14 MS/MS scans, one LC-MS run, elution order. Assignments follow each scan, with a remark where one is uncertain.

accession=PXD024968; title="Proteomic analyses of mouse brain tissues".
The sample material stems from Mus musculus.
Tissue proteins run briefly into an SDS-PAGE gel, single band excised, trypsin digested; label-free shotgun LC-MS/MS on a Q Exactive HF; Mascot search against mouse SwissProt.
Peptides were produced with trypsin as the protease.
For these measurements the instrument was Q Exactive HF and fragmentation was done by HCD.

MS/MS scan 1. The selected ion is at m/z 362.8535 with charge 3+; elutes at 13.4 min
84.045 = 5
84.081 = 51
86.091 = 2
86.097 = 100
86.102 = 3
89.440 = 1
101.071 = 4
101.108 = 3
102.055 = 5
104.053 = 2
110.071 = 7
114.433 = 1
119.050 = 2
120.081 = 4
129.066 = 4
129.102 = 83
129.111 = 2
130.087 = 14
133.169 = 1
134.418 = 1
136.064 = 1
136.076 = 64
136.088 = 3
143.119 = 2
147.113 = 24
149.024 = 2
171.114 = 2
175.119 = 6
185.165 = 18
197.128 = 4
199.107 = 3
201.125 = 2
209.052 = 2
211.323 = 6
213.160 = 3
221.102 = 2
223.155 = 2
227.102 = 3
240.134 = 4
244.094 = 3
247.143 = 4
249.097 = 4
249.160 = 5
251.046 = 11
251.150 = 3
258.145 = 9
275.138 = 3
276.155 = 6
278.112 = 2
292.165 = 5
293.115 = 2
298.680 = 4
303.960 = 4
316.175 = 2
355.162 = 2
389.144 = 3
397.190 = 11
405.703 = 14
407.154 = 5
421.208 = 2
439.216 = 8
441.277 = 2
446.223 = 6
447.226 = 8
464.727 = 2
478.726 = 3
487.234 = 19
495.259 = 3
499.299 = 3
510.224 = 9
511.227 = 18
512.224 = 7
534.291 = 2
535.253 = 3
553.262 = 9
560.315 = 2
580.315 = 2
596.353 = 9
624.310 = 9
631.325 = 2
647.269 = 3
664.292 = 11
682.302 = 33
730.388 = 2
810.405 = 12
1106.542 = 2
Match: LYKENYEK
How sure: 99%
Calculated monoisotopic mass: 1085.5393 Da; Precursor mass error: -0.6 ppm; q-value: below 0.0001; Protein: Nebulin (Neb, A0A571BF58)
Ions assigned: y1 147.113 | y2 276.155 | y3 439.216 | y4 553.262 | y5 682.302 | y6 810.405 | y6++ 405.703 | y7++ 487.234 | b4 534.291 | y1-H2O 129.102 | y1-NH3 130.087 | y2-H2O 258.145 | y3-H2O 421.208 | y4-H2O 535.253 | y5-H2O 664.292 | y7-NH3++ 478.726 | a2 249.160 | int(EN) 244.094 | int(NY) 278.112 | int(YK) 292.165 | int(YE) 293.115 | int(ENY-H2O) 389.144 | int(ENY) 407.154 | imm E-H2O 84.045 | imm K-NH3 84.081 | imm L/I 86.097 | imm K 101.108 | imm E 102.055 | imm Y 136.076

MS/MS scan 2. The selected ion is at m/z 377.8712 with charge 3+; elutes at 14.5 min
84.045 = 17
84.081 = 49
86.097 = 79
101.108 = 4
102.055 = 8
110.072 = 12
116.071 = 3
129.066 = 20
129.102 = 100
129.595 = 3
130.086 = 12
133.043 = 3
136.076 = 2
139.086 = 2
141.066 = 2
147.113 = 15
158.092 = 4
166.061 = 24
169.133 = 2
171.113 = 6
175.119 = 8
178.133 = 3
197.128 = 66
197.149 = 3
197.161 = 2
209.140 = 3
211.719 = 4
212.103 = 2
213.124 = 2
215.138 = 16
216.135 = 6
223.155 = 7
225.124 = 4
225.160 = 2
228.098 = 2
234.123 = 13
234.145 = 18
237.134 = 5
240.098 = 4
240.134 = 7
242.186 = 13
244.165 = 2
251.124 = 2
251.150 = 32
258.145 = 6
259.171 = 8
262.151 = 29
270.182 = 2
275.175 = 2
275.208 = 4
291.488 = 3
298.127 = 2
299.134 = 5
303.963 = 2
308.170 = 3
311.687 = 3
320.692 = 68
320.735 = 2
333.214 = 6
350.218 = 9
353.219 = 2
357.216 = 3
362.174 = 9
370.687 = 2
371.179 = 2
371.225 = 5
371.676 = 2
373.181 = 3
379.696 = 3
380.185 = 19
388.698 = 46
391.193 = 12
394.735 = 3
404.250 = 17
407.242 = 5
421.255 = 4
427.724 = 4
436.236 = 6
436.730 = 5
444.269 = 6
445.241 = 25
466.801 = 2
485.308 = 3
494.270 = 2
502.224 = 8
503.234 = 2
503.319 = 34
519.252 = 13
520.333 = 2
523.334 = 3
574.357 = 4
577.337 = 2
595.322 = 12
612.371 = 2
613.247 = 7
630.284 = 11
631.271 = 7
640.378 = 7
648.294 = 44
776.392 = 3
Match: EILKEQESR
How sure: 99%
Calculated monoisotopic mass: 1130.5932 Da; Precursor mass error: -1.2 ppm; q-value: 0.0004; Protein: Parkinson disease protein 7 homolog (Park7, Q99LX0)
Ions assigned: y1 175.119 | y2 262.151 | y3 391.193 | y4 519.252 | y5 648.294 | y6 776.392 | y6++ 388.698 | y7++ 445.241 | y1-NH3 158.092 | y3-H2O 373.181 | y4-NH3 502.224 | y4-H2O++ 251.124 | y5-H2O 630.284 | y5-NH3 631.271 | y6-H2O++ 379.696 | y6-NH3++ 380.185 | y7-H2O++ 436.236 | y7-NH3++ 436.730 | b2-H2O 225.124 | b4-NH3++ 234.145 | a1 102.055 | a2 215.138 | imm E-H2O 84.045 | imm K-NH3 84.081 | imm L/I 86.097 | imm K 101.108

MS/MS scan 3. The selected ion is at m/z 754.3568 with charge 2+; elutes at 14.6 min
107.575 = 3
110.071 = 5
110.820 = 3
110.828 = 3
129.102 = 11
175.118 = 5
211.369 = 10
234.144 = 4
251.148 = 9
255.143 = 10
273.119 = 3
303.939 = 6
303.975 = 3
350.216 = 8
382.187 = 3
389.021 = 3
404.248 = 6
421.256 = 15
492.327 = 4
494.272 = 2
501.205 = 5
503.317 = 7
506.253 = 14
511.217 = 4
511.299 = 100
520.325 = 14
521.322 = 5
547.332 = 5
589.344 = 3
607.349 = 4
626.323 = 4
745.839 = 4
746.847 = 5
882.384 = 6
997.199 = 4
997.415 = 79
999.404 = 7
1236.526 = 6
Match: MLHDNRDDPAAPR
How sure: 99%
Calculated monoisotopic mass: 1506.6998 Da; Precursor mass error: -0.5 ppm; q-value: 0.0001; Protein: PDZ and LIM domain protein 3 (Pdlim3, O70209)
Ions assigned: y1 175.118 | y5 511.299 | y6 626.323 | y9++ 506.253 | b3 382.187 | b7 882.384 | b8 997.415 | b11 1236.526 | y2-NH3 255.143 | y5-NH3 494.272 | precursor-NH3++ 745.839 | int(LH) 251.148 | int(DNRD) 501.205 | imm H 110.071

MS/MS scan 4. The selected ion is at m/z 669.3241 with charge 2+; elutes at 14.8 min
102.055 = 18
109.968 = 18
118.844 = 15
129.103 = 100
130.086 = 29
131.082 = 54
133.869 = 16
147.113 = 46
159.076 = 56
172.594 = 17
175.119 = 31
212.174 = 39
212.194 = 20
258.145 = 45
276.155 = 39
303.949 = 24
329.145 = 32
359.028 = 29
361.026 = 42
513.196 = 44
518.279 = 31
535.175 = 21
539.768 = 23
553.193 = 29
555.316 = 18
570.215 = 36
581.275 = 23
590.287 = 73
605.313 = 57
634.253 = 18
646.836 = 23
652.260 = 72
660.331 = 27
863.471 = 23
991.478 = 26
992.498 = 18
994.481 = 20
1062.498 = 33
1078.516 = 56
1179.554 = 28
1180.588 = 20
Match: SATSEEKSLEEK
How sure: 99%
Calculated monoisotopic mass: 1336.6358 Da; Precursor mass error: -1.6 ppm; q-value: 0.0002; Protein: Titin (Ttn, A2ASS6)
Ions assigned: y1 147.113 | y2 276.155 | y4 518.279 | y5 605.313 | y8 991.478 | y9 1078.516 | y9++ 539.768 | y10 1179.554 | y10++ 590.287 | b2 159.076 | b10 1062.498 | y1-H2O 129.103 | y1-NH3 130.086 | y2-H2O 258.145 | y10-H2O++ 581.275 | b4-H2O 329.145 | a2 131.082 | precursor-H2O++ 660.331 | imm E 102.055

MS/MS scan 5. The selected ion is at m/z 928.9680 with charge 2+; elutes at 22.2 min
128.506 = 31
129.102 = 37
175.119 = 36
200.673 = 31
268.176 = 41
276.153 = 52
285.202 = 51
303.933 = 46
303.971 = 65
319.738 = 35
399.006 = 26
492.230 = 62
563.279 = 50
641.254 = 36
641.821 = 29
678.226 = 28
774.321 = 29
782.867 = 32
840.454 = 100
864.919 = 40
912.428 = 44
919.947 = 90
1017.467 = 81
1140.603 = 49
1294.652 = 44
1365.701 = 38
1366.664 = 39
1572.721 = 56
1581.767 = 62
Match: KRPEVTEPEEVASEEK
How sure: 90%
Calculated monoisotopic mass: 1855.9163 Da; Precursor mass error: +2.8 ppm; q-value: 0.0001; Protein: Monocarboxylate transporter 4 (Slc16a3, P57787)
Ions assigned: y2 276.153 | y4 492.230 | y9 1017.467 | y14 1572.721 | y15++ 864.919 | b2 285.202 | b7 840.454 | b11 1294.652 | b12 1365.701 | b14 1581.767 | y1-H2O 129.102 | b2-NH3 268.176 | b14-NH3++ 782.867 | precursor-H2O++ 919.947

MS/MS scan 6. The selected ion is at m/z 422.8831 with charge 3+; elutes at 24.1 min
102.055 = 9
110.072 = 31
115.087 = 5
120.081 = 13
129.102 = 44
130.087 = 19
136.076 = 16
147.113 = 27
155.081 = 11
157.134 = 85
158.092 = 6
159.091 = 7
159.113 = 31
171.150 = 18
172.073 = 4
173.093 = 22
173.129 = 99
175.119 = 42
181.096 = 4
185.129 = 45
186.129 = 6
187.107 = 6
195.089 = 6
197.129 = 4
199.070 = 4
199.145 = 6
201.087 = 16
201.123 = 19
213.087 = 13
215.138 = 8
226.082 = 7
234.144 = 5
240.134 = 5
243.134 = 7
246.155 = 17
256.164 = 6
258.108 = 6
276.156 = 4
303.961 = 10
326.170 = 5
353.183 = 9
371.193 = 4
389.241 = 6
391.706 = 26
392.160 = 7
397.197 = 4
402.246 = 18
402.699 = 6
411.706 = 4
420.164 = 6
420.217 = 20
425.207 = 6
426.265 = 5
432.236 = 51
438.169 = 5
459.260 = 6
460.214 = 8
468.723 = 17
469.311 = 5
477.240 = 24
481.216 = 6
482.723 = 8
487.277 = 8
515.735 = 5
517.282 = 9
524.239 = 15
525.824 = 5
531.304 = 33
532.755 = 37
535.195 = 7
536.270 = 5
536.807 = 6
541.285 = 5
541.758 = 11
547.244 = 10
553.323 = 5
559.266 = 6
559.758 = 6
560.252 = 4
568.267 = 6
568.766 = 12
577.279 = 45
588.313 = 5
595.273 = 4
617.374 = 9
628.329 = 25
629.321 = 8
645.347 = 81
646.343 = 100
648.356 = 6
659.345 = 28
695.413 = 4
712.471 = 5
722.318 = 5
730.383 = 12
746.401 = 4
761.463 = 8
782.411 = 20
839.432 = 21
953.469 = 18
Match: LAENGHNVWAR
How sure: 99%
Calculated monoisotopic mass: 1265.6265 Da; Precursor mass error: +0.8 ppm; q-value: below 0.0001; Protein: Ryanodine receptor 1 (Ryr1, E9PZQ0)
Ions assigned: y1 175.119 | y2 246.155 | y3 432.236 | y4 531.304 | y5 645.347 | y6 782.411 | y6++ 391.706 | y7 839.432 | y7++ 420.217 | y8 953.469 | y8++ 477.240 | y9++ 541.758 | y10++ 577.279 | b2 185.129 | y1-NH3 158.092 | y5-NH3 628.329 | y7-NH3++ 411.706 | y8-NH3++ 468.723 | y9-H2O++ 532.755 | y10-H2O++ 568.267 | y10-NH3++ 568.766 | a2 157.134 | int(NG) 172.073 | int(AE-CO) 173.093 | int(GH) 195.089 | int(AE) 201.087 | imm E 102.055 | imm H 110.072 | imm W 159.091

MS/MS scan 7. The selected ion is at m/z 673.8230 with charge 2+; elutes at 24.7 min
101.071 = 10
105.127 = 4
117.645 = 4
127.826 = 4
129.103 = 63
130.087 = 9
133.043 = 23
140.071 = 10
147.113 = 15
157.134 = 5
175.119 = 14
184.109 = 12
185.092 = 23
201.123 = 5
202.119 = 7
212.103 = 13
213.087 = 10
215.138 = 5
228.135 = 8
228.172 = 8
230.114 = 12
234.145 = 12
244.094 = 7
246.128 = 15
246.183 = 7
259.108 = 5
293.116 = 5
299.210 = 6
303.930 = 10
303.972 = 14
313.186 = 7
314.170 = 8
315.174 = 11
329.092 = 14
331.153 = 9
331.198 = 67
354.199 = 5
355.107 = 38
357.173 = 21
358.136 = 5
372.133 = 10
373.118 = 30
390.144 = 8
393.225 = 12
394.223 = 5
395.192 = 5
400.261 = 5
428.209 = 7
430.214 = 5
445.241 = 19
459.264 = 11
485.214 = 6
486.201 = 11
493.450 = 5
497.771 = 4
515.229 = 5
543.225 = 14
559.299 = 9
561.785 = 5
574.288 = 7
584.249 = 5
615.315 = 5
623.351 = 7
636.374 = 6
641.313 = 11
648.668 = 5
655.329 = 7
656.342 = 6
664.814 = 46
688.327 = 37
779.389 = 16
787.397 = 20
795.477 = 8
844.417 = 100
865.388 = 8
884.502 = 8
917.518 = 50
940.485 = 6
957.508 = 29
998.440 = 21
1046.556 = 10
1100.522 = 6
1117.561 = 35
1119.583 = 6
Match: QTC[Carbamidomethyl]LGVNENPSK
How sure: 99%
Calculated monoisotopic mass: 1345.6296 Da; Precursor mass error: +1.4 ppm; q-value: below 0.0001; Protein: Protein phosphatase 1 regulatory subunit 3A (Ppp1r3a, Q99MR9)
Ions assigned: y1 147.113 | y2 234.145 | y3 331.198 | y4 445.241 | y5 574.288 | y6 688.327 | y7 787.397 | y8 844.417 | y9 957.508 | b2 230.114 | b3 390.144 | y1-H2O 129.103 | y1-NH3 130.087 | y3-H2O 313.186 | y3-NH3 314.170 | b2-H2O 212.103 | b2-NH3 213.087 | b3-H2O 372.133 | b3-NH3 373.118 | b4-H2O 485.214 | b4-NH3 486.201 | b5-NH3 543.225 | b6-H2O 641.313 | b9-H2O 998.440 | a1 101.071 | a2 202.119 | precursor-H2O++ 664.814 | int(PS) 185.092 | int(NE) 244.094 | int(NEN) 358.136 | int(C[Carbamidomethyl]LGV) 430.214 | imm C(cam) 133.043

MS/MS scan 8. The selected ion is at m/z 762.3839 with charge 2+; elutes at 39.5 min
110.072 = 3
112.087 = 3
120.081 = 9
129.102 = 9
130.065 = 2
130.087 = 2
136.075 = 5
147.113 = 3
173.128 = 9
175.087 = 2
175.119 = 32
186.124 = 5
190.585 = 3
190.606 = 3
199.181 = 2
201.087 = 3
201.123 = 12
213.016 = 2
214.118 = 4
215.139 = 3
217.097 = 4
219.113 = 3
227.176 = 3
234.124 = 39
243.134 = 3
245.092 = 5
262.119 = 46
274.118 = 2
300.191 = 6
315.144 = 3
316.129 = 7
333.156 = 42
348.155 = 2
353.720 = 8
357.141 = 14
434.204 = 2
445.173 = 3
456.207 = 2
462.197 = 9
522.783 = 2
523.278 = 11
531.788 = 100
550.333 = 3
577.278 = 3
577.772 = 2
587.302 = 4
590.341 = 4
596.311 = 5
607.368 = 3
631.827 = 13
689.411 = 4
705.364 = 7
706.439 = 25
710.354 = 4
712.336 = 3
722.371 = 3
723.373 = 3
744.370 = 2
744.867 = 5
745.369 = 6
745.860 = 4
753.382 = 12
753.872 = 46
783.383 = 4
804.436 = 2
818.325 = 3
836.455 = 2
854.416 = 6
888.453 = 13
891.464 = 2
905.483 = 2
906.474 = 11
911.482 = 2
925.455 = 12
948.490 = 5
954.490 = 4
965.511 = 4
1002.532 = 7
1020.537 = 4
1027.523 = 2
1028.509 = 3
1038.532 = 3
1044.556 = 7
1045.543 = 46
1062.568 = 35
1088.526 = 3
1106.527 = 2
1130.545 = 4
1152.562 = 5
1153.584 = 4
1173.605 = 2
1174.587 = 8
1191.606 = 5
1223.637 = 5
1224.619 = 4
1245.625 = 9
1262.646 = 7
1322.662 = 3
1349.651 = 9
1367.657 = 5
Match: NFAEPGSDVYLRR
How sure: 99%
Calculated monoisotopic mass: 1522.7528 Da; Precursor mass error: +0.3 ppm; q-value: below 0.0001; Protein: Glycogen debranching enzyme (Agl, F8VPN4)
Ions assigned: y1 175.119 | y4 607.368 | y5 706.439 | y8 965.511 | y9 1062.568 | y9++ 531.788 | y10 1191.606 | y10++ 596.311 | y11 1262.646 | y11++ 631.827 | y12++ 705.364 | b2 262.119 | b3 333.156 | b4 462.197 | b8 818.325 | b12 1349.651 | y4-NH3 590.341 | y5-NH3 689.411 | y6-NH3 804.436 | y7-NH3 891.464 | y8-NH3 948.490 | y9-H2O 1044.556 | y9-NH3 1045.543 | y9-H2O++ 522.783 | y9-NH3++ 523.278 | y10-H2O 1173.605 | y10-NH3 1174.587 | y10-H2O++ 587.302 | y11-NH3 1245.625 | b2-NH3 245.092 | b3-H2O 315.144 | b3-NH3 316.129 | b4-NH3 445.173 | a2 234.124 | a4 434.204 | precursor-H2O++ 753.382 | precursor-NH3++ 753.872 | int(AE) 201.087 | int(FA) 219.113 | int(FAE) 348.155 | int(PGSD) 357.141 | int(PGSDV) 456.207 | imm R-NH3 112.087 | imm F 120.081 | imm Y 136.075

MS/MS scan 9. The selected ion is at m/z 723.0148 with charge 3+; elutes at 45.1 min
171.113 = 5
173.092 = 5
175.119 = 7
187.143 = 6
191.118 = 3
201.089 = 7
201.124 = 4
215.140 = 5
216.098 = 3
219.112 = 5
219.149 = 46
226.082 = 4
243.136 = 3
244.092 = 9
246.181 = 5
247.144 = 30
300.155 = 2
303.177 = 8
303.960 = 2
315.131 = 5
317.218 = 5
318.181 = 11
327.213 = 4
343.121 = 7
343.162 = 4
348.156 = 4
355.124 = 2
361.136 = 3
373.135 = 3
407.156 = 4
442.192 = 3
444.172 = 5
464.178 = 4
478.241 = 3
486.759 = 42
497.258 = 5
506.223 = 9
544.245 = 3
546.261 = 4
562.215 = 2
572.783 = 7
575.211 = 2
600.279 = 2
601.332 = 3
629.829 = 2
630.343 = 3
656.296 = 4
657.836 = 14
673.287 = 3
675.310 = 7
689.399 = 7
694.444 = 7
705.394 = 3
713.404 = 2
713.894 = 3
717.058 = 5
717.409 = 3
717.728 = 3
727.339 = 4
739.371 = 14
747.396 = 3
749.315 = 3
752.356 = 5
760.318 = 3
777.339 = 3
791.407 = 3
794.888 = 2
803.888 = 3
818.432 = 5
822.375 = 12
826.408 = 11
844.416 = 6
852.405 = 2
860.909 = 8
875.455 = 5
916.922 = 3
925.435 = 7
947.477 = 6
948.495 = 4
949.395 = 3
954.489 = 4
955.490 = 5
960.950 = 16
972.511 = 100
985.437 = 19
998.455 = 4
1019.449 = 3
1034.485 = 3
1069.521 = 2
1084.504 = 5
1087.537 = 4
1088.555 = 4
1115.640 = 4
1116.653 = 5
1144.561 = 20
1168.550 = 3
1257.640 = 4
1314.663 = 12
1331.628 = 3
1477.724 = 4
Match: VFAENEYGIGDPGETRDAVK
How sure: 99%
Calculated monoisotopic mass: 2166.0229 Da; Precursor mass error: -0.2 ppm; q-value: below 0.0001; Protein: Titin (Ttn, A2ASS6)
Ions assigned: y2 246.181 | y3 317.218 | y6 689.399 | y7 818.432 | y8 875.455 | y9 972.511 | y9++ 486.759 | y10 1087.537 | y11 1144.561 | y11++ 572.783 | y12 1257.640 | y13 1314.663 | y13++ 657.836 | y14 1477.724 | y14++ 739.371 | y15++ 803.888 | y16++ 860.909 | y17++ 925.435 | y18++ 960.950 | y19++ 1034.485 | b2 247.144 | b3 318.181 | y9-NH3 955.490 | y9-NH3++ 478.241 | y10-H2O 1069.521 | y15-H2O++ 794.888 | y16-NH3++ 852.405 | b5-NH3 544.245 | b6-NH3 673.287 | a2 219.149 | int(GI) 171.113 | int(AE-CO) 173.092 | int(FA-CO) 191.118 | int(AE) 201.089 | int(EN-CO) 216.098 | int(FA) 219.112 | int(EN-H2O) 226.082 | int(EN) 244.092 | int(AEN) 315.131 | int(GIGD) 343.162 | int(FAE) 348.156 | int(ENE-H2O) 355.124 | int(ENE) 373.135 | int(NEY) 407.156 | int(AENE) 444.172 | int(NEYG) 464.178 | int(PGETRD) 656.296
Further peaks fit a co-eluting peptide: DSGTVYFEAGDQR/2 at m/z 722.82, with y1 175.119 | y2 303.177 | b4 361.136 | y5 546.261 | y7 822.375 | y8 985.437 | y9 1084.504

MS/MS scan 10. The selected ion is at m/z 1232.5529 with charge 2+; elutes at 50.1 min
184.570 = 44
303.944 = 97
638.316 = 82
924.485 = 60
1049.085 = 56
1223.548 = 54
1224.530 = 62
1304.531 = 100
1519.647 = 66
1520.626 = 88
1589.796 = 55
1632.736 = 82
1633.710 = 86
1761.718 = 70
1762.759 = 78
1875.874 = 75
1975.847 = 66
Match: YGMHTLEISKC[Carbamidomethyl]DFEDTAQYR
How sure: 60%
Lower-ranked matches: other, 40%
Ions assigned: y5 638.316 | y10 1304.531 | y12 1519.647 | y13 1632.736 | precursor-H2O++ 1223.548

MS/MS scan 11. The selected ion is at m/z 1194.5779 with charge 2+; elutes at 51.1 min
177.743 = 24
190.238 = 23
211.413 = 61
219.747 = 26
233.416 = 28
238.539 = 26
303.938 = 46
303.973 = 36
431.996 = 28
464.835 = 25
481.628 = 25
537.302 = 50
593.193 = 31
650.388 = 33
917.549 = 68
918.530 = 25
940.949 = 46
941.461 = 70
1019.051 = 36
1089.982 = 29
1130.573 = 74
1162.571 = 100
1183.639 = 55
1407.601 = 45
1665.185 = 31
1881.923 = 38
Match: IEDM[Oxidation]AMM[Oxidation]THLHEPAVLYNLK
How sure: 30%
Lower-ranked matches: IEDM[Oxidation]AM[Oxidation]MTHLHEPAVLYNLK, 20%; IEDMAM[Oxidation]M[Oxidation]THLHEPAVLYNLK, 10%; other, 40%
The peaks do not settle the modification site.
Ions assigned (first sequence): y4 537.302 | y5 650.388 | y8 917.549 | y10 1183.639 | b12-CH4SO 1407.601 | precursor-CH4SO++ 1162.571

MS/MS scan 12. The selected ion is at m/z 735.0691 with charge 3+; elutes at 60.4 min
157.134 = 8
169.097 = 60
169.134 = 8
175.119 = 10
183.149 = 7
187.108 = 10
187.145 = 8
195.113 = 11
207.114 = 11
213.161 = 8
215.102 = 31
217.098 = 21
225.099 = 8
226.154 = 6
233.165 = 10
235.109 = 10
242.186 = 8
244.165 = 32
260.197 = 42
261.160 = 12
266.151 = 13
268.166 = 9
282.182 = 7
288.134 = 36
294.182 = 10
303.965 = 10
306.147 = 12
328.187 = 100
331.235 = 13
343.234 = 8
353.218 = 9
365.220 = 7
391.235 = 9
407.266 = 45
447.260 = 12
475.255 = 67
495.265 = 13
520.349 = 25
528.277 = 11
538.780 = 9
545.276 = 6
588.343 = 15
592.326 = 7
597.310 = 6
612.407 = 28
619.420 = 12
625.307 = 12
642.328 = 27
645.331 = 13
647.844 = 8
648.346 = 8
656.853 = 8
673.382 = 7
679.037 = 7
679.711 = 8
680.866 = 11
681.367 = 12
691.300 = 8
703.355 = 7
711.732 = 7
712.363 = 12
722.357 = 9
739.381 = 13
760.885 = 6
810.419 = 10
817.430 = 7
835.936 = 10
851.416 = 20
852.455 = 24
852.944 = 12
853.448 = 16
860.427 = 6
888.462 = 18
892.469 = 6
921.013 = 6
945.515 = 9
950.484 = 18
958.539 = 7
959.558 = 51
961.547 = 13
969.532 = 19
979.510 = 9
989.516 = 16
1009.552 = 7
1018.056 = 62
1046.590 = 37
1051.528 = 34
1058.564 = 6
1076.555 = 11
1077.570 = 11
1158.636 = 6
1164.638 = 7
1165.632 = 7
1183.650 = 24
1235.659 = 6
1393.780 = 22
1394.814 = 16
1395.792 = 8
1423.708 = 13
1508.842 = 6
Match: APPPVAYNPIHSPSYPLAAIK
How sure: 99%
Calculated monoisotopic mass: 2202.1837 Da; Precursor mass error: +0.8 ppm; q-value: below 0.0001; Protein: Synaptopodin-2 (Synpo2, Q91YE8)
Ions assigned: y2 260.197 | y3 331.235 | y6 612.407 | y9 959.558 | y10 1046.590 | y11 1183.650 | y11++ 592.326 | y13 1393.780 | y15++ 835.936 | y17++ 921.013 | y18++ 969.532 | y19++ 1018.056 | y19+++ 679.037 | b2 169.097 | b3 266.151 | b8 810.419 | y2-H2O 242.186 | y11-H2O 1165.632 | y19-NH3++ 1009.552 | b17-H2O++ 892.469 | int(PVA) 268.166 | int(PLA) 282.182 | int(PPV) 294.182 | int(PLAA) 353.218 | int(PPVA) 365.220 | int(PPPV) 391.235 | int(PVAYN) 545.276 | int(PPVAYN) 642.328

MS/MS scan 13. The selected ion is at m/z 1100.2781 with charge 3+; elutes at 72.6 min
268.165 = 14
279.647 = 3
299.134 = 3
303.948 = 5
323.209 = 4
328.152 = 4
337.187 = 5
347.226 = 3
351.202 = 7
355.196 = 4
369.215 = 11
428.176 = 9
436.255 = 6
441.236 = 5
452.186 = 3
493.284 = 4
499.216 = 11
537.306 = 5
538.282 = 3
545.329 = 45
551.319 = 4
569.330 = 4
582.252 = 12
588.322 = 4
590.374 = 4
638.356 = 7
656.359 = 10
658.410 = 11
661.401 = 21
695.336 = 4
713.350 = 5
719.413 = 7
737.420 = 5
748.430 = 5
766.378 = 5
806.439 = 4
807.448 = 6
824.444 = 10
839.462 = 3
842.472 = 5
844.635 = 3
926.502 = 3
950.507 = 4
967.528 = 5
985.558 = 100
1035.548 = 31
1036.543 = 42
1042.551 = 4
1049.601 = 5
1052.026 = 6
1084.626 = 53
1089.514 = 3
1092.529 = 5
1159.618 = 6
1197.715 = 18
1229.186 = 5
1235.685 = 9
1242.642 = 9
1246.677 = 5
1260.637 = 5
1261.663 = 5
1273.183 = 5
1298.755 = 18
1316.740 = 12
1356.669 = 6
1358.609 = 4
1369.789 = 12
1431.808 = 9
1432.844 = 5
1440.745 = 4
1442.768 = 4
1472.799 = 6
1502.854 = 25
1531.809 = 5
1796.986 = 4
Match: SVPAVTSLSPPKAPVAPSNEATIVPTEIPTSLK
How sure: 90%
Calculated monoisotopic mass: 3297.8072 Da; Precursor mass error: +1.6 ppm; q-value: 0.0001; Protein: Nascent polypeptide-associated complex subunit alpha, muscle-specific form (Naca, P70670)
Ions assigned: y3 347.226 | y5 545.329 | y6 658.410 | y9 985.558 | y9++ 493.284 | y10 1084.626 | y11 1197.715 | y12 1298.755 | y13 1369.789 | y17 1796.986 | y24++ 1229.186 | y29++ 1472.799 | b4 355.196 | b9 842.472 | b13 1235.685 | b15 1431.808 | b16 1502.854 | y9-H2O 967.528 | b4-H2O 337.187 | b5-H2O 436.255 | b6-H2O 537.306 | b8-H2O 737.420 | b9-H2O 824.444 | b22-H2O++ 1042.551 | int(VPA) 268.165 | int(PSN) 299.134 | int(PPK) 323.209 | int(PTE) 328.152 | int(PAVT) 369.215 | int(PSNE) 428.176 | int(PTEI) 441.236 | int(PSNEA) 499.216 | int(PAVTSL) 569.330

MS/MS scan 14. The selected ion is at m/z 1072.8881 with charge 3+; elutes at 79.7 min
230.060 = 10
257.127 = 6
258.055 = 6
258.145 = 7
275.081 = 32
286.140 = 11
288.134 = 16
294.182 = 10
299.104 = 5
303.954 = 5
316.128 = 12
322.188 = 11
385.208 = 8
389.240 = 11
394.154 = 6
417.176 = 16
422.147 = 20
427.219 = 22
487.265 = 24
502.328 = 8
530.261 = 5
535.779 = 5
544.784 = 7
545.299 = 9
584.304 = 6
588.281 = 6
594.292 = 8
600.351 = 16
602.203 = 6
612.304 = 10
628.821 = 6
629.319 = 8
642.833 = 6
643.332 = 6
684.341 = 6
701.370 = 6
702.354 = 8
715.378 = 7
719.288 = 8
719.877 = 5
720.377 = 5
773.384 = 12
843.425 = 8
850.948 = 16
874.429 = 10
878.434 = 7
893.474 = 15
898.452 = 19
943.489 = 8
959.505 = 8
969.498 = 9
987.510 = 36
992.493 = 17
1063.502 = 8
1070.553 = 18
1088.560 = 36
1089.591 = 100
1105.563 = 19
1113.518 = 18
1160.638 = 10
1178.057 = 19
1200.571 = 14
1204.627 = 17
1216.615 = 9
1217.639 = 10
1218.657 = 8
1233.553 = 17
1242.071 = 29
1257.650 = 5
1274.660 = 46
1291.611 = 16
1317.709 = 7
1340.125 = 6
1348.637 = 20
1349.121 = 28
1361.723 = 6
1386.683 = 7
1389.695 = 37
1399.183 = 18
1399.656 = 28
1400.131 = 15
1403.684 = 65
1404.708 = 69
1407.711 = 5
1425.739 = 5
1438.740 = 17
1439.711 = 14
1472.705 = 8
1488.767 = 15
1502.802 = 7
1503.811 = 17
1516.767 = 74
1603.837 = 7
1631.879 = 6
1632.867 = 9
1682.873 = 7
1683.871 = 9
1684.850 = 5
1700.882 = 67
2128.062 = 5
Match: EVSRDSVTITWEIPTIDGGAPVNNYIIEK
How sure: 99%
Calculated monoisotopic mass: 3215.6350 Da; Precursor mass error: +2.3 ppm; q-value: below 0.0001; Protein: Titin (Ttn, A2ASS6)
Ions assigned: y3 389.240 | y4 502.328 | y7 893.474 | y9 1089.591 | y9++ 545.299 | y10 1160.638 | y11 1217.639 | y13 1389.695 | y14 1502.802 | y15 1603.837 | y16 1700.882 | y16++ 850.948 | b7 773.384 | b8 874.429 | b9 987.510 | b10 1088.560 | b10++ 544.784 | b11 1274.660 | b12 1403.684 | b12++ 702.354 | b13 1516.767 | b20 2128.062 | y2-H2O 258.145 | y12-NH3 1257.650 | y16-H2O 1682.873 | y16-NH3 1683.871 | b9-H2O 969.498 | b10-H2O 1070.553 | b10-H2O++ 535.779 | b11-H2O++ 628.821 | b11-NH3++ 629.319 | a13 1488.767 | int(IDG) 286.140 | int(TW) 288.134 | int(WE) 316.128 | int(TWE) 417.176 | int(PTID) 427.219 | int(ITWE) 530.261 | int(PVNNY) 588.281